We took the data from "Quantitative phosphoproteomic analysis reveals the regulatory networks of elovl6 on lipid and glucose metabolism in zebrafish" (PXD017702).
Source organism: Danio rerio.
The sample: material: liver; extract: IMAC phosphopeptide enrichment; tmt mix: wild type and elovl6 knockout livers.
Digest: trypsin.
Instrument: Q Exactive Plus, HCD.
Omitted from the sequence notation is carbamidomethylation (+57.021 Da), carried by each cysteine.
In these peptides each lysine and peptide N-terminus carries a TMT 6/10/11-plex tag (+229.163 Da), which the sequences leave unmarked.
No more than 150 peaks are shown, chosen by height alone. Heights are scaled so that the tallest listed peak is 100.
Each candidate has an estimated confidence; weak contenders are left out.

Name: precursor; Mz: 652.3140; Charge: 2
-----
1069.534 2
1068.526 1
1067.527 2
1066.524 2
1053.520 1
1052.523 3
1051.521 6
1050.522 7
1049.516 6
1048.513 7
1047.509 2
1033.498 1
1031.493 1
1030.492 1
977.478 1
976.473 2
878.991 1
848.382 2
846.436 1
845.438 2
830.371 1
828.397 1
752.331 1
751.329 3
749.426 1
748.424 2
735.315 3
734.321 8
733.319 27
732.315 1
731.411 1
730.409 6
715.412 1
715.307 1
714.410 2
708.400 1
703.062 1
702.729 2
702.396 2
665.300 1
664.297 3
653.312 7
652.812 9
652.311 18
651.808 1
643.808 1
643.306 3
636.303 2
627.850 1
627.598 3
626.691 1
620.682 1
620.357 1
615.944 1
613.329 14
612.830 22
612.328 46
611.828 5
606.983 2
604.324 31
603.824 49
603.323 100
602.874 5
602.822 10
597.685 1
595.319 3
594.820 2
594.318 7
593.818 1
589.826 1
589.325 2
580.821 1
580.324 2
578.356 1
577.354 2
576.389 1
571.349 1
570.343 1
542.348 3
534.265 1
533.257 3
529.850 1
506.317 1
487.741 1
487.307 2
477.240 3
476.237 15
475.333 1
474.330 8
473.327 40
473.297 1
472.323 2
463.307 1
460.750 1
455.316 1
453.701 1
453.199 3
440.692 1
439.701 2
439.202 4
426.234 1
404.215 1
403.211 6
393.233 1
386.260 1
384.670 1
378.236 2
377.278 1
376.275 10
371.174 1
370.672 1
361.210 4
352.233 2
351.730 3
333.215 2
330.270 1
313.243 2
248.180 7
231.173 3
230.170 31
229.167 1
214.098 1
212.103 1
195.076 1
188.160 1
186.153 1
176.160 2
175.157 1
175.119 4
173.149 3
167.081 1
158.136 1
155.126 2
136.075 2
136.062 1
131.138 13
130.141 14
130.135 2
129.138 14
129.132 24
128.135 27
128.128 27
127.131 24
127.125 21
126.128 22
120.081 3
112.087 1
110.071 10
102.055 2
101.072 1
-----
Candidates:
1. MDGMS(+79.97)PK, probability 99%
Modifications: phosphorylation on S5
Elemental formula: C46[13C]8H93N10[15N]2O18PS2
Share of listed intensity explained: 66%
Backbone bonds with an ion: 6 of 6
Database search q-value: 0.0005
From protein: MLLT1 super elongation complex subunit b isoform X1 (mllt1b, A0A8M2BIJ1)
Protein positions: 276-282
Species: Danio rerio
Order not shown by the fragments: none
Explained peaks: 126.128 tag reporter, 127.125 tag reporter, 127.131 tag reporter, 128.128 tag reporter, 128.135 tag reporter, 129.132 tag reporter, 129.138 tag reporter, 130.135 tag reporter, 130.141 tag reporter, 131.138 tag reporter, 230.170 tag ion, 231.173 tag ion M+1, 333.215 a1, 361.210 b1, 376.275 y1, 377.278 y1 M+1, 455.316 y2-18, 473.327 y2, 474.330 y2 M+1, 475.333 y2 M+2, 476.237 b2, 477.240 b2 M+1, 533.257 b3, 534.265 b3 M+1, 542.348 y3-98, 603.323 parent-98(2+), 603.824 parent-98(2+) M+1, 604.324 parent-98(2+) M+2, 636.303 a4, 643.306 parent-18(2+), 643.808 parent-18(2+) M+1, 652.311 parent(2+), 652.812 parent(2+) M+1, 653.312 parent(2+) M+2, 664.297 b4, 665.300 b4 M+1, 730.409 y5-98, 731.411 y5-98 M+1, 733.319 b5-98, 734.321 b5-98 M+1, 830.371 b6-98, 845.438 y6-98, 846.436 y6-98 M+1